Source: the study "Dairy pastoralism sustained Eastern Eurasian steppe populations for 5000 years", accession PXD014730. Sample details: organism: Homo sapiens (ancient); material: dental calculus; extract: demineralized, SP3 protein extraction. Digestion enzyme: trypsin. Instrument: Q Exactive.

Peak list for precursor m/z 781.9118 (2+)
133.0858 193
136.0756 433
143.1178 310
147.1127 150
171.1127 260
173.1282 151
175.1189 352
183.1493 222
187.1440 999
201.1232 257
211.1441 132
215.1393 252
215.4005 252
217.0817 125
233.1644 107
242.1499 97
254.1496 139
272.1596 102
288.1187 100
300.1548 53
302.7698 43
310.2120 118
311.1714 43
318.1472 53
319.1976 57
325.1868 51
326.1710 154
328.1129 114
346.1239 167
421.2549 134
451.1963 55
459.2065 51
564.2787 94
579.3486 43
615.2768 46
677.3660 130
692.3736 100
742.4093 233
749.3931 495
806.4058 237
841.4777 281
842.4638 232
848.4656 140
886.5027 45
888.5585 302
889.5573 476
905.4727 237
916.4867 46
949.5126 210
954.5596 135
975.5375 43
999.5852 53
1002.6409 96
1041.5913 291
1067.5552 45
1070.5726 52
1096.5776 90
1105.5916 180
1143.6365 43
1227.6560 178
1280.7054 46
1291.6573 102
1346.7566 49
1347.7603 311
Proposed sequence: GLTGESLVELLEM[Oxidation]R
How sure: high, 99%
Modified residues: oxidation on M13 | Molecular formula: C66H115N17O24S | Bond coverage: 9 of 13 | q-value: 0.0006 | Order not shown by the fragments: G1-L2, G4-E5, S6-L7, E12-M13
Peak assignments: 175.1189 [y1] | 451.1963 [y3] | 564.2787 [y4] | 677.3660 [y5] | 806.4058 [y6] | 905.4727 [y7] | 1105.5916 [y9] | 1291.6573 [y11] | 171.1127 [b2] | 272.1596 [b3] | 742.4093 [y6-CH4SO] | 841.4777 [y7-CH4SO] | 954.5596 [y8-CH4SO] | 1041.5913 [y9-CH4SO] | 1227.6560 [y11-CH4SO] | 254.1496 [b3-H2O] | 311.1714 [b4-H2O] | 143.1178 [a2] | 288.1187 [internal-TGE]